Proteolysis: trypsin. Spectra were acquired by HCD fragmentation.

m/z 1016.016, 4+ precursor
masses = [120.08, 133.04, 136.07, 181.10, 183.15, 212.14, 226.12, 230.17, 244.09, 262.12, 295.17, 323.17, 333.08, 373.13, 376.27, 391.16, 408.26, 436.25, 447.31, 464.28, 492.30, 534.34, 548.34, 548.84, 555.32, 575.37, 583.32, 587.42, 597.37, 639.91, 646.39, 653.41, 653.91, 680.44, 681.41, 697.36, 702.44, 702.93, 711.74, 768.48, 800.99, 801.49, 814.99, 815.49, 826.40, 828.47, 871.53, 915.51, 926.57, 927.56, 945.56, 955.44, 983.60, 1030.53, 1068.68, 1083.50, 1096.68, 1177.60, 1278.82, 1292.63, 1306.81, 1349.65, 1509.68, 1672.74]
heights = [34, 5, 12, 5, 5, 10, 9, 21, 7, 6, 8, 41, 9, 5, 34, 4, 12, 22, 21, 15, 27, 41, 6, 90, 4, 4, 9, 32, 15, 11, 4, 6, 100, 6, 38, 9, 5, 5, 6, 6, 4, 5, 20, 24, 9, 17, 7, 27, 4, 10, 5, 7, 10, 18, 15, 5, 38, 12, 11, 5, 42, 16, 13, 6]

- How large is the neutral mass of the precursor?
  4060.035 Da, obtained as 4 × (m/z − 1.00728).

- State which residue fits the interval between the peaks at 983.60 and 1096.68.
  They sit 113.08 apart, and that matches leucine or isoleucine (L/I) (residue mass 113.08).

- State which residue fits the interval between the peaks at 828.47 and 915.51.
  Spacing 87.04 -> serine (S), residue mass 87.03.

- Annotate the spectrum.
  - y1, 376.27
- y2, 447.31
- y3, 534.34
- y4, 681.41
- y5, 828.47
- y6, 915.51
- y7, 1030.53
- y8, 1177.60
- y9, 1292.63
- y10, 1349.65
- y11, 1509.68
- y12, 1672.74
- b1, 587.42
- b4, 926.57
- b5, 983.60
- b5 2+, 492.30
- b6, 1096.68
- b6 2+, 548.84
- b7 2+, 597.37
- b8, 1306.81
- b8 2+, 653.91
- b9 2+, 702.44
- b11 2+, 814.99
- b12 2+, 871.53
- a6, 1068.68
- a8, 1278.82
- internal PQ, 226.12
- internal NE, 244.09
- internal FN, 262.12
- internal PPQ, 323.17
- internal C[Carbamidomethyl]GD, 333.08
- internal NEE, 373.13
- internal FNE, 391.16
- internal LPPQ, 436.25
- internal PPQIF, 583.32
- internal PLPPQI, 646.39
- internal PPQIFN, 697.36
- Imm-F, 120.08
- Imm-C(cam), 133.04
- Imm-Y, 136.07
- tag ion, 230.17
- b9 2+ isotope, 702.93
- b11 2+ isotope, 815.49

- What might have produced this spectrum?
  1. [TMT6plex]-K[TMT6plex]PQNGIPLPPQIFNEEQYC[Carbamidomethyl]GDFDSFFSAK[TMT6plex] | very strong, 99%

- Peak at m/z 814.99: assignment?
  m/z 814.99 is labelled b11 2+, which refers to the first 11 residues (KPQNGIPLPPQ), charge 2+.